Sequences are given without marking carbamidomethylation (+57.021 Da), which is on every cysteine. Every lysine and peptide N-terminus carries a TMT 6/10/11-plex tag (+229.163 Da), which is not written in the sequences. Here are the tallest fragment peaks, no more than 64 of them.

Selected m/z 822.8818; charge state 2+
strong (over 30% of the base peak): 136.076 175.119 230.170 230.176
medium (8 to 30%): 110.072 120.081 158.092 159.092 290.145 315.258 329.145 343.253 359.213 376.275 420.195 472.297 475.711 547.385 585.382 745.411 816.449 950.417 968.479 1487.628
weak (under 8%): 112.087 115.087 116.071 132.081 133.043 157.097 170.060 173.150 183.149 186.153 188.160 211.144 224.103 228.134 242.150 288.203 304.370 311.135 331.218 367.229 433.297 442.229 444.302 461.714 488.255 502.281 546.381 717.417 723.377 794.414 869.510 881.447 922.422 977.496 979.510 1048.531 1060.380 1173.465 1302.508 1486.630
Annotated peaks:
y1 +R	175.119
y2 +D	290.145
y8	1060.380
y9 +L	1173.465
y10 +E	1302.508
b1 +I	343.253
b2 +E	472.297
b3 +L	585.382
b4 +C	745.411
b5 +A	816.449
b6 +Y	979.510
y1-NH3	158.092
b7-H2O	1048.531
a1	315.258
a2	444.302
a4	717.417
immonium R-NH3	112.087
immonium C(cam)	133.043
immonium Y	136.076
intact tag	230.170
Shortlist:
* IELCAYSCEDR | 99%
Theoretical neutral mass: 1643.7486 Da
Explained intensity: 49%
Backbone bonds with an ion: 8 of 10
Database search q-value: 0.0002
Organism: Homo sapiens

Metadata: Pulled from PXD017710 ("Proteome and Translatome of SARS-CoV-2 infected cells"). The sample was obtained from Homo sapiens. Sample conditions: run type: fraction series; material: cells; fraction: 2. The protease used was trypsin. Instrument: Q Exactive HF (fragmentation by HCD).